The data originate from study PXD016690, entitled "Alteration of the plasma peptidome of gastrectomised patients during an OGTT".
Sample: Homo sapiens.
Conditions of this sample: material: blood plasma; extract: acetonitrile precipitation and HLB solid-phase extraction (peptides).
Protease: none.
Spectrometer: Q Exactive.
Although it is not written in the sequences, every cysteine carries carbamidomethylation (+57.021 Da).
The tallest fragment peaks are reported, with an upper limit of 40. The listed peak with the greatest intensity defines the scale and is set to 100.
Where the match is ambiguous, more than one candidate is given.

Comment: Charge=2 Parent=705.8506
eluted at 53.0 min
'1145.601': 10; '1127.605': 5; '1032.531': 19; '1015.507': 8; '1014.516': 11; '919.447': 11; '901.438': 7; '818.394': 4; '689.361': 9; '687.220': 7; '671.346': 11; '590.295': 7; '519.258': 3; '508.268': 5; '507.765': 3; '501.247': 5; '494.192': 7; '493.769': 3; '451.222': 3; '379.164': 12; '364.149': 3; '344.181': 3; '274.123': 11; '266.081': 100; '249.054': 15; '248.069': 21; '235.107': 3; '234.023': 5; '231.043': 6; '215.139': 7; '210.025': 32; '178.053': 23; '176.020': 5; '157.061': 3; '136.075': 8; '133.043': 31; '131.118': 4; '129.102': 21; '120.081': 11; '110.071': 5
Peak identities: 266.081 [y2+]; 379.164 [y3+]; 519.258 [b4+]; 590.295 [b5+]; 689.361 [b6+]; 818.394 [b7+]; 919.447 [b8+]; 1032.531 [b9+]; 1145.601 [b10+]; 248.069 [y2-H2O+]; 501.247 [b4-H2O+]; 671.346 [b6-H2O+]; 901.438 [b8-H2O+]; 451.222 [b8-H2O++]; 1014.516 [b9-H2O+]; 1015.507 [b9-NH3+]; 507.765 [b9-H2O++]; 508.268 [b9-NH3++]; 1127.605 [b10-H2O+]; 215.139 [internal TL]; 274.123 [internal IC]; 344.181 [internal ETL]; 120.081 [imm F]; 133.043 [imm C(cam)]
Candidates, best first:
  ENKFAVETLICS [0.99]
Mods: only the fixed ones
Elemental formula: C61H99N15O21S
Precursor error: +0.4 ppm
Share of listed intensity explained: 68%
Bond coverage: 7 of 11
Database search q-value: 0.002
Protein match: Integral membrane protein 2B (ITM2B, Q9Y287)
Position in protein: 255-266
Measured neutral mass: 1409.687 Da
Residues the ladder does not order: E1-F4, C11-S12